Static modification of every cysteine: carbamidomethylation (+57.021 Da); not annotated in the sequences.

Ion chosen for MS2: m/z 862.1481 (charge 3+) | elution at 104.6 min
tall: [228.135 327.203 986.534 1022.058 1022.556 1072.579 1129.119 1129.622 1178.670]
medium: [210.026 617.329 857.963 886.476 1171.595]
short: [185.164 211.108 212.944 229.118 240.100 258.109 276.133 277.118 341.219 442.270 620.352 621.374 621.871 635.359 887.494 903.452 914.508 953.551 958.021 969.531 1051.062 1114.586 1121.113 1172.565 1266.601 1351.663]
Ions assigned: 211.108 is b_2-NH3; 228.135 is b_2; 229.118 is internal-DI; 327.203 is b_3; 341.219 is internal-QVL; 442.270 is internal-QVLT; 621.374 is y_10^2; 621.871 is y_10^2+i; 857.963 is y_15^2; 914.508 is y_16^2; 958.021 is y_17^2; 986.534 is y_18^2; 1022.058 is y_19^2; 1022.556 is y_19^2+i; 1072.579 is y_20^2; 1129.119 is y_21^2; 1129.622 is y_21^2+i; 1178.670 is y_22^2
Best hit: VQVLTAGSLMGLGDIISQQLVERR as its M+1 isotope
Est. probability: 0.90
Molecular formula: C111H195N33O35S
Monoisotopic mass: 2582.4214 Da
Protein match: Mitochondrial inner membrane protein Mpv17 (MPV17, P39210)
Species: Homo sapiens
Order taken from the database: V1-Q2, M10-D14, I15-R24

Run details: Source organism: Homo sapiens. Sample details: material: lung tissue; clinical group: lung adenocarcinoma tumor; method: nanoLC-MS/MS, Q Exactive Plus, data-dependent, label-free. The proteins underwent trypsin digestion. The technique used to fragment the peptides was HCD.